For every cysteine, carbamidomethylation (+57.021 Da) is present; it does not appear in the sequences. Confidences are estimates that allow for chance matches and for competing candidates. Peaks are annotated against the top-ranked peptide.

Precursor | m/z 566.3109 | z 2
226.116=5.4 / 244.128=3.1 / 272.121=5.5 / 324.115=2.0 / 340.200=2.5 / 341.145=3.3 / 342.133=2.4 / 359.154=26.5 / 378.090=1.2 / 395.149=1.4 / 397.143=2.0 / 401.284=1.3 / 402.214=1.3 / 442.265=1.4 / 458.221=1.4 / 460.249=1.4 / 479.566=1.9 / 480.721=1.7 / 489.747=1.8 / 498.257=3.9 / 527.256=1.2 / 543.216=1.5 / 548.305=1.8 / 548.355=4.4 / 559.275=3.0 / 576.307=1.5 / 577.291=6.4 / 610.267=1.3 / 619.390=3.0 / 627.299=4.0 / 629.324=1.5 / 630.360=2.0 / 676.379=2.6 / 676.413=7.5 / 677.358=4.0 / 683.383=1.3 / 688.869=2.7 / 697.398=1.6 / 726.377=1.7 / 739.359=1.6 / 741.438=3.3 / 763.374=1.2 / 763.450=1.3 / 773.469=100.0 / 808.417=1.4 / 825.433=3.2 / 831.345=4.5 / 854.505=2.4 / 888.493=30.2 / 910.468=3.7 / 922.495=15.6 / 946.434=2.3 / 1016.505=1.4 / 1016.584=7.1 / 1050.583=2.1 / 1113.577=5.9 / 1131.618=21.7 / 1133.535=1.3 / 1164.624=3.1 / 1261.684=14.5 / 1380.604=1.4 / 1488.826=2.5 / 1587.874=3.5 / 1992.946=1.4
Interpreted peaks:
| m/z | ion |
|---|---|
| 401.284 | y3 +LIR |
| 548.355 | y4 +F |
| 619.390 | y5 +A |
| 676.413 | y6 +G |
| 773.469 | y7 +P |
| 888.493 | y8 +D |
| 1016.584 | y9 +K |
| 244.128 | b2 +DK |
| 359.154 | b3 +D |
| 226.116 | b2-H2O |
| 341.145 | b3-H2O |
| 342.133 | b3-NH3 |
| 1131.618 | p |
Matches: {"DKDPGAFLIR": 0.99}
Molecular formula: C51H82N14O15; Calculated monoisotopic mass: 1130.6084 Da; Precursor error: -1.0 ppm; Matched intensity: 60%; Protein match: Tensin-2 (TNS2, Q63HR2); Position in protein: 1156-1165; Species: Homo sapiens; Stretches of unproven order: L8-R10

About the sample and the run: The specimen is from Homo sapiens. Peptides were generated by digestion with trypsin. Mass spectrometer: timsTOF Pro. The software merged each recognised isotope cluster into one peak at charge 1.